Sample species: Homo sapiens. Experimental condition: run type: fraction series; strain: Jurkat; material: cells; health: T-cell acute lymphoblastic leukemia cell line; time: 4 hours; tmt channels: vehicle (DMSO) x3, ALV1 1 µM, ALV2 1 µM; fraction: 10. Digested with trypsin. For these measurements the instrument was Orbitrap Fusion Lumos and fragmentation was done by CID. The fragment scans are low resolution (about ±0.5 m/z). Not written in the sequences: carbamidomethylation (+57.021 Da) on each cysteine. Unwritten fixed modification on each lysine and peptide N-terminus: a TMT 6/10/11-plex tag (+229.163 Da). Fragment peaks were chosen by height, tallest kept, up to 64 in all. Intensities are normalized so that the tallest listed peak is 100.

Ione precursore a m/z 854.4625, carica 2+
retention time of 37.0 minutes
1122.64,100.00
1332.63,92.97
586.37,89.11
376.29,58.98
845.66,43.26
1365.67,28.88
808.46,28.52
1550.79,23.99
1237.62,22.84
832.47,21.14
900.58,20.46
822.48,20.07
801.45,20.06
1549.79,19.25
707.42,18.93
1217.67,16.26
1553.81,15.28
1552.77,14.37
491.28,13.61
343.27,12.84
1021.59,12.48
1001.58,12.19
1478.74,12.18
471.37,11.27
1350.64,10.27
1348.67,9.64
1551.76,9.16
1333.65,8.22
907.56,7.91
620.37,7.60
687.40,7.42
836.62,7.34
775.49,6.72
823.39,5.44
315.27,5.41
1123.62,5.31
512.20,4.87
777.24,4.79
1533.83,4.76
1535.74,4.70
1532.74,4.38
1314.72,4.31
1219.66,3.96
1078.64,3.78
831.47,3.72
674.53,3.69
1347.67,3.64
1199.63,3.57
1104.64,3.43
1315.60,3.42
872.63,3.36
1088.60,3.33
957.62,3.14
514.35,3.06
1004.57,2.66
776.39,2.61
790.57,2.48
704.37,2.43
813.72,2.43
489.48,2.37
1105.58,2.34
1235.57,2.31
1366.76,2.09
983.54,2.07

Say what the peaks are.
{"y1+": 376.29, "y2+": 491.28, "y3+": 620.37, "y4+": 707.42, "y5+": 808.46, "y6+": 907.56, "y7+": 1021.59, "y8+": 1122.64, "y9+": 1237.62, "y10+": 1365.67, "b1+": 343.27, "b2+": 471.37, "b3+": 586.37, "b4+": 687.40, "b5+": 801.45, "b6+": 900.58, "b7+": 1001.58, "b8+": 1088.60, "b9+": 1217.67, "b10+": 1332.63, "y5-H2O+": 790.57, "y7-NH3+": 1004.57, "y8-H2O+": 1104.64, "y9-H2O+": 1219.66, "y10-H2O+": 1347.67, "y10-NH3+": 1348.67, "b7-H2O+": 983.54, "b9-H2O+": 1199.63, "b10-H2O+": 1314.72, "a1+": 315.27, "a6+": 872.63, "p-H2O++": 845.66, "y8+ 13C": 1123.62, "b10+ 13C": 1333.65, "y10+ 13C": 1366.76}

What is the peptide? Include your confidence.
IQDTNVTSEDK (very high)

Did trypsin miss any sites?
None were missed.

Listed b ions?
b1, b2, b3, b4, b5, b6, b7, b8, b9 and b10.

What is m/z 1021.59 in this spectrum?
What appears at m/z 1021.59 is y7+, namely the last 7 residues (NVTSEDK), charge 1+.